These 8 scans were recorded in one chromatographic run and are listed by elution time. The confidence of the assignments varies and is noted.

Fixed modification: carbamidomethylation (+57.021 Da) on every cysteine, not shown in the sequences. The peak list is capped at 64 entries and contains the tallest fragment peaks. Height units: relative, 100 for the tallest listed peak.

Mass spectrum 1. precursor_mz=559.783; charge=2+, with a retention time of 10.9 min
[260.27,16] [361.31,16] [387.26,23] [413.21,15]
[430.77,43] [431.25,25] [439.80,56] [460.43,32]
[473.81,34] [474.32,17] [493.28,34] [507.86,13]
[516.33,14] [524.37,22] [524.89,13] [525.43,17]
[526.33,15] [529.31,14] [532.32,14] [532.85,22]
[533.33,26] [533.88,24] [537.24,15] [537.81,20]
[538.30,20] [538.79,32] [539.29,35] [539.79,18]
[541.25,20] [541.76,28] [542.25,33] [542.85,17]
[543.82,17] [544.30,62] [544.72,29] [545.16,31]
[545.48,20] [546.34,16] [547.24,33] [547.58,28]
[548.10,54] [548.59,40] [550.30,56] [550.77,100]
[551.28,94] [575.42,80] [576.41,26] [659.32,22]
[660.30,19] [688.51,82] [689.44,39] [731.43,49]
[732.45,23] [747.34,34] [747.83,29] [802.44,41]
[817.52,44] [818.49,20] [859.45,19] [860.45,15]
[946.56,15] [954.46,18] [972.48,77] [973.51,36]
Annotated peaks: 550.77 = p-H2O++, 688.51 = y6, 575.42 = y5, 972.48 = b9, 544.30 = b5, 817.52 = y7, 689.44 = y6 13C, 973.51 = b9 13C, 473.81 = y8++, 460.43 = y4, 576.41 = y5 13C, 431.25 = b4, 659.32 = b6, 818.49 = y7 13C, 859.45 = b8, 954.46 = b9-H2O, 260.27 = y2, 946.56 = y8, 413.21 = b4-H2O, 516.33 = a5
Call: GDEELDSLIK (high, 95%)
Modified residues: none
Molecular formula: C47H79N11O20
Order taken from the database: G1-D2, S7-L8

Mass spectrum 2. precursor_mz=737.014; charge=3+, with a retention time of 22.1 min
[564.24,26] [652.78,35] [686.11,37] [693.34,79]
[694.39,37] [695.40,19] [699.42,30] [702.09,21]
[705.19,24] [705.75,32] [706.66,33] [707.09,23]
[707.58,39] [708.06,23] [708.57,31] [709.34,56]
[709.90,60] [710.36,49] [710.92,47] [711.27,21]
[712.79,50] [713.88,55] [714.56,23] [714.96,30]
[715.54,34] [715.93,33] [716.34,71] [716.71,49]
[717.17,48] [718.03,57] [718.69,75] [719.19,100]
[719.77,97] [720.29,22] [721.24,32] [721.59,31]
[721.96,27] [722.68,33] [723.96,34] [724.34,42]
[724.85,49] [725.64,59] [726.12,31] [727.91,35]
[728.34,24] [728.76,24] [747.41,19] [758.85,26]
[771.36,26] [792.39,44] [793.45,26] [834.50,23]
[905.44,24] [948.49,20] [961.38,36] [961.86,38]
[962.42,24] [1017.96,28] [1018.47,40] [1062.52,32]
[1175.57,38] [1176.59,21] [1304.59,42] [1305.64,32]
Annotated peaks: 693.34 = y5, 709.34 = b12++, 792.39 = y6, 1304.59 = b11, 1175.57 = b10, 961.86 = b16++, 694.39 = y5 13C, 652.78 = b11++, 1062.52 = b9, 1305.64 = b11 13C, 1017.96 = b17++, 793.45 = y6 13C, 758.85 = b13++, 564.24 = y4, 905.44 = y7, 1176.59 = b10 13C
Call: VDM[+15.9949]VDDEELLELVEM[+15.9949]EIR (high, 90%)
Modified residues: oxidation on M3 and oxidation on M15
Molecular formula: C92H153N21O37S2
Order taken from the database: V1-L9, M15-E16

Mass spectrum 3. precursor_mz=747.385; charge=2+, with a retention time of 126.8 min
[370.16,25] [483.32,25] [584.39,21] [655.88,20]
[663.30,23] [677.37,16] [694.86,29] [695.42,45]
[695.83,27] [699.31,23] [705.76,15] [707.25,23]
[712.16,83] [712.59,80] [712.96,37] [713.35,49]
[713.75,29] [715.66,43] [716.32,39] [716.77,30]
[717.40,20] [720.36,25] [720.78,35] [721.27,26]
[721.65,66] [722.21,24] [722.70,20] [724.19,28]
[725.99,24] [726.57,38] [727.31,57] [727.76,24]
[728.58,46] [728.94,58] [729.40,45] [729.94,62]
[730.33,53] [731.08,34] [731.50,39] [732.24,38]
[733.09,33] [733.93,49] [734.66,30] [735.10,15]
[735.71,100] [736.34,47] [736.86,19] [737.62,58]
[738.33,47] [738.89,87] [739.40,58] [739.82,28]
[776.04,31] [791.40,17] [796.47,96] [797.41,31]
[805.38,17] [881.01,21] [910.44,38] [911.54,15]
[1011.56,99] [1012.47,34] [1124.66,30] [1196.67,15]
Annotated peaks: 1011.56 = y9, 796.47 = y7, 712.16 = y13++, 738.33 = p-H2O++, 910.44 = y8, 1012.47 = y9 13C, 797.41 = y7 13C, 1124.66 = y10, 370.16 = b4, 483.32 = b5, 699.31 = y6, 584.39 = b6, 911.54 = y8 13C
Call: AINALTNPSTNSYK (low, 45%) or ALNAITNPSTNSYK (low, 45%)

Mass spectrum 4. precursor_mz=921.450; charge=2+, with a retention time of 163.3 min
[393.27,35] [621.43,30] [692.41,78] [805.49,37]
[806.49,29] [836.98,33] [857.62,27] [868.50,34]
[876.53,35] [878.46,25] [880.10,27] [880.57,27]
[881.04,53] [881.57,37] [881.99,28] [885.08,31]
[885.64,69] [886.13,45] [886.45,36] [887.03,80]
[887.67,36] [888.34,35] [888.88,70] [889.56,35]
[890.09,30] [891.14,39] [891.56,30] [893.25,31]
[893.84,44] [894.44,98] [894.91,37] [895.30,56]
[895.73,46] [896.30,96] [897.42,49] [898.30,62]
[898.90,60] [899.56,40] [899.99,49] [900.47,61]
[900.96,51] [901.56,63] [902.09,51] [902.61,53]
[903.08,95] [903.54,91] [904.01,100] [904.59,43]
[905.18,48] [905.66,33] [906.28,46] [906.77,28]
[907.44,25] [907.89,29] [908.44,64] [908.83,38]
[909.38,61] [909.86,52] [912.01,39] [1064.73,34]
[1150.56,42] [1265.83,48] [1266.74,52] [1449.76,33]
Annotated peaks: 692.41 = y6, 1265.83 = y12, 886.13 = y16++, 1150.56 = b11, 805.49 = y7, 393.27 = y3, 876.53 = y8, 1064.73 = y10, 1449.76 = b14, 621.43 = y5
Call: AVCM[+15.9949]VSNSTAIAEVFAR (high, 90%)
Modified residues: oxidation on M4
Molecular formula: C77H128N22O26S2
Order taken from the database: V2-V5, S6-N7, S8-T9, E13-V14, F15-R17

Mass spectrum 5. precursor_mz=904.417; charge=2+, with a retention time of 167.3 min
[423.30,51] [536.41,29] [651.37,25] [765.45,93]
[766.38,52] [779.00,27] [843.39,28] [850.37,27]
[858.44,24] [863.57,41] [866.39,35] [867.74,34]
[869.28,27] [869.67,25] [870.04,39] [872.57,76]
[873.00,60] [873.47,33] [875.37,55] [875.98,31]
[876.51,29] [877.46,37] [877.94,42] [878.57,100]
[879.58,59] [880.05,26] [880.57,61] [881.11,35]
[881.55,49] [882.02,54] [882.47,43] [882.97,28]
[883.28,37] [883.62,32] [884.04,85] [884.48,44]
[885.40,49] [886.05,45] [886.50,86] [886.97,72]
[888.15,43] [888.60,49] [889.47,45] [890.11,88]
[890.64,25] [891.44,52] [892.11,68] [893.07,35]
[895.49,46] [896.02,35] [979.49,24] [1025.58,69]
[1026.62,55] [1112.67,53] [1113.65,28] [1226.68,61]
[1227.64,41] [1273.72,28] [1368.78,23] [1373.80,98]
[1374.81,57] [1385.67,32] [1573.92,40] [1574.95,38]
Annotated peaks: 878.57 = y7, 1373.80 = y11, 765.45 = y6, 1025.58 = y8, 1226.68 = y10, 879.58 = y7 13C, 1374.81 = y11 13C, 1026.62 = y8 13C, 1112.67 = y9, 766.38 = y6 13C, 423.30 = y3, 895.49 = p-H2O++, 1227.64 = y10 13C, 1573.92 = y13, 1574.95 = y13 13C, 1385.67 = b12, 536.41 = y4, 1113.65 = y9 13C, 651.37 = y5, 1368.78 = b12-NH3
Call: SM[+15.9949]SIM[+15.9949]NSFINDIFEK (very high, 99%)
Modified residues: oxidation on M2 and oxidation on M5
Molecular formula: C78H122N18O27S2
Order taken from the database: S1-M2, S3-I4, F13-K15

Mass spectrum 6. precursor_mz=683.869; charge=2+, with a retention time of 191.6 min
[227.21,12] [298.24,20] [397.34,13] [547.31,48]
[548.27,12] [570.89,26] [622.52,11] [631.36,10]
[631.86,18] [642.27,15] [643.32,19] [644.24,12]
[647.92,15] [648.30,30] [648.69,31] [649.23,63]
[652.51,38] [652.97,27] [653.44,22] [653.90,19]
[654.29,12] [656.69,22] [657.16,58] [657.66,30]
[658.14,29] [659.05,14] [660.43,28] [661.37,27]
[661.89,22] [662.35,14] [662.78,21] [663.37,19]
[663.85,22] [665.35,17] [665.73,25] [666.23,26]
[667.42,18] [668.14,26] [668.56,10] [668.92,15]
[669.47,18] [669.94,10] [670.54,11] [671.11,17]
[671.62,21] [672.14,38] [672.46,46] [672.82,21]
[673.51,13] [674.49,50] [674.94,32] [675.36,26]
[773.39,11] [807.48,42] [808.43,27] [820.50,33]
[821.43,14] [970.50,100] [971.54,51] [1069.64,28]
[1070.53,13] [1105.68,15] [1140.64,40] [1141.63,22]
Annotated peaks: 970.50 = y8, 971.54 = y8 13C, 547.31 = y5, 807.48 = y7, 1140.64 = y10, 820.50 = b7, 674.94 = p-H2O++, 660.43 = y6, 1069.64 = y9, 808.43 = y7 13C, 570.89 = y10++, 1141.63 = y10 13C, 298.24 = b3, 1105.68 = a10, 821.43 = b7 13C, 397.34 = b4, 1070.53 = y9 13C, 227.21 = b2, 548.27 = y5 13C
Call: LLAVYM[+15.9949]LPESSK (very high, 99%)
Modified residues: oxidation on M6
Molecular formula: C62H103N13O19S
Order taken from the database: P8-K12

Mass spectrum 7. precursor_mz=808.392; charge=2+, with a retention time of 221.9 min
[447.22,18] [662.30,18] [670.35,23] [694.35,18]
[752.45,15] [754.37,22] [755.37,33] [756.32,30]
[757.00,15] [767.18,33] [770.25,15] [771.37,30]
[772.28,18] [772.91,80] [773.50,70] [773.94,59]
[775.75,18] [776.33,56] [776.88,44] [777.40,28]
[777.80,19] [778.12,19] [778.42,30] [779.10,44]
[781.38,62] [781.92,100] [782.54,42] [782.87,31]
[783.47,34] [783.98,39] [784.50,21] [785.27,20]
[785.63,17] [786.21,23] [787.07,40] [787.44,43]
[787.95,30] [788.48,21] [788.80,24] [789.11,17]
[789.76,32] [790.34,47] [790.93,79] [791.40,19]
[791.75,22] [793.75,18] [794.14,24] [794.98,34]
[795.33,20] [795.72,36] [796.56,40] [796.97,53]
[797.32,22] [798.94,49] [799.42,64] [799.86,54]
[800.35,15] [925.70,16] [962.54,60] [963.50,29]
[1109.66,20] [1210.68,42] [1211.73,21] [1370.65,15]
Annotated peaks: 799.42 = p-H2O++, 962.54 = y8, 776.33 = y7, 1210.68 = y10, 963.50 = y8 13C, 670.35 = y11++, 1211.73 = y10 13C, 1109.66 = y9, 447.22 = y4, 662.30 = y6, 1370.65 = b11
Call: LYETFWNSQSNVK (high, 90%)
Modified residues: none
Molecular formula: C74H106N18O23
Order taken from the database: L1-Y2, S8-Q9, S10-N11, V12-K13

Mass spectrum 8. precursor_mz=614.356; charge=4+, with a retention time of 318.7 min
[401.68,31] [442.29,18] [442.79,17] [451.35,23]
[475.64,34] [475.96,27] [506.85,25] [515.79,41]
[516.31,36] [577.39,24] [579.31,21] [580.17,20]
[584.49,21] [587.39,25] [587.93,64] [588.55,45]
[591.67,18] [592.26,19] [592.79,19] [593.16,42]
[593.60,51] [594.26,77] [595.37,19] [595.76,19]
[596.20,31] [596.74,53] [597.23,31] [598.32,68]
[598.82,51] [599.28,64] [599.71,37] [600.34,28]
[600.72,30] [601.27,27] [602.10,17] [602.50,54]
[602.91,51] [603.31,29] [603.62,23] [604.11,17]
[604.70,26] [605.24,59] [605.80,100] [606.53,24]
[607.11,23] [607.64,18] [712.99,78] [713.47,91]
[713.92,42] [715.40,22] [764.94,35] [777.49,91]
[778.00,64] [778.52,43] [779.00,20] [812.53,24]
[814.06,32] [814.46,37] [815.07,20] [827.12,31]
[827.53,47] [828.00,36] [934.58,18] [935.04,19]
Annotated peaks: 777.49 = b14++, 712.99 = b13++, 602.50 = y5, 593.16 = y11++, 827.12 = b15++, 451.35 = y8++, 579.31 = b10++
Call: LQSNPLKTFQLPGEVISDKVLK (low, 45%) or other (low, 55%)

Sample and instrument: Filters extracted with SDS detergent method; 2 µg peptides injected on Dionex RSLCnano with online 2D active modulation, Orbitrap Fusion, MS1 380-1580 m/z at 240K resolution, data-dependent MS2. Sample conditions: organism: marine plankton community; material: particulate biomass on filter; setting: 600 m depth; station: 5. Digestion was done with trypsin. Recorded on Orbitrap Fusion. Expect fragment mass errors of up to 0.5 m/z.